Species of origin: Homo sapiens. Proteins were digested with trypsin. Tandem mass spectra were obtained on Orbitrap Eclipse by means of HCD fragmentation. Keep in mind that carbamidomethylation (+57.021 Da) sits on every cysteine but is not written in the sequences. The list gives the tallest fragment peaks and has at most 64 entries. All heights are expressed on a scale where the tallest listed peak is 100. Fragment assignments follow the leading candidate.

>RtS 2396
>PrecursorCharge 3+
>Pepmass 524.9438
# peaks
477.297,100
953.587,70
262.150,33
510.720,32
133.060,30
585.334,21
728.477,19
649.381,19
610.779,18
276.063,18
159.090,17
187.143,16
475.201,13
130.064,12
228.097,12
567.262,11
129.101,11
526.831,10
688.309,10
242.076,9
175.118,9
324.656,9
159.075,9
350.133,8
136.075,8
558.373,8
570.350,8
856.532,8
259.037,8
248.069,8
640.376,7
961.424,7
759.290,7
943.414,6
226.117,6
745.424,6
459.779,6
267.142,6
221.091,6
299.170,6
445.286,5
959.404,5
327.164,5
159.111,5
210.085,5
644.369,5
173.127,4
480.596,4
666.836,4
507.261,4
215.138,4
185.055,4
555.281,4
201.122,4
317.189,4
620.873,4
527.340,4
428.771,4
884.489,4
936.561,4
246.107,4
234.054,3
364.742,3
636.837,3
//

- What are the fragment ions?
    175.118 y1
  317.189 y3
  445.286 y4
  558.373 y5
  728.477 y7
  364.742 y7²⁺
  856.532 y8
  428.771 y8²⁺
  953.587 y9
  477.297 y9²⁺
  526.831 y10²⁺
  570.350 y11²⁺
  620.873 y12²⁺
  649.381 y13²⁺
  276.063 b2
  936.561 y9-NH3
  640.376 y13-H2O²⁺
  248.069 a2
  159.075 int GT
  226.117 int PQ
  228.097 int GTS-H2O
  246.107 int GTS
  299.170 int QGL

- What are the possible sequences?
  DCGTSVPQGLLKAAR (99%)